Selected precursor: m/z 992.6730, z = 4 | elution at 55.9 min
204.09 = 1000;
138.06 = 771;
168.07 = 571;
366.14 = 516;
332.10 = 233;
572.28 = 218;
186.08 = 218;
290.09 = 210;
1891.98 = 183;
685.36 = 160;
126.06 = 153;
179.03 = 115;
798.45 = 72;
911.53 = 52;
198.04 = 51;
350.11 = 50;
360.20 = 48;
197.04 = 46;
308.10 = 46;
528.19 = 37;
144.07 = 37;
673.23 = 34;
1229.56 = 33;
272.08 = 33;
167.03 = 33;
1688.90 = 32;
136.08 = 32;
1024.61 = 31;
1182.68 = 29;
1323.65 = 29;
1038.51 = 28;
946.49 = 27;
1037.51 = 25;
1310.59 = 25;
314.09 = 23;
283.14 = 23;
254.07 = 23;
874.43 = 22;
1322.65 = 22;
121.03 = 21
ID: YTGN[Glycan:HexNAc5Hex4NeuGc2]ASALLILPDQGR via the M+1 peak
Conf.: 0.90
Molecular formula: C160H260N28O87; Monoisotopic mass: 3965.6782 Da; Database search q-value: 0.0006; Protein match: Serine protease inhibitor A3K (Serpina3k, P07759); Residues: 267-282; Species: Mus musculus; Order taken from the database: Y1-A5, S6-A7, P12-D13, Q14-R16
What each peak is: y3 at 360.20, y5 at 572.28, y6 at 685.36, y7 at 798.45, y8 at 911.53, y9 at 1024.61, y11 at 1182.68, b9-NH3 at 874.43, HexNAc fragment oxonium at 138.06, HexNAc fragment oxonium at 144.07, HexNAc-2H2O oxonium at 168.07, HexNAc-H2O oxonium at 186.08, HexNAc oxonium at 204.09, NeuGc-H2O oxonium at 290.09, NeuGc oxonium at 308.10, HexHexNAc oxonium at 366.14, Hex2HexNAc oxonium at 528.19, Y1^2 at 946.49, Y0 at 1688.90, Y1 at 1891.98, immonium Y at 136.08

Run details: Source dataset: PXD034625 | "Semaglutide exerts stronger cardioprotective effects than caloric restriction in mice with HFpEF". This one is from Mus musculus. Sample conditions: material: blood plasma. Protease for the digest: trypsin. Fragmentation was carried out by HCD.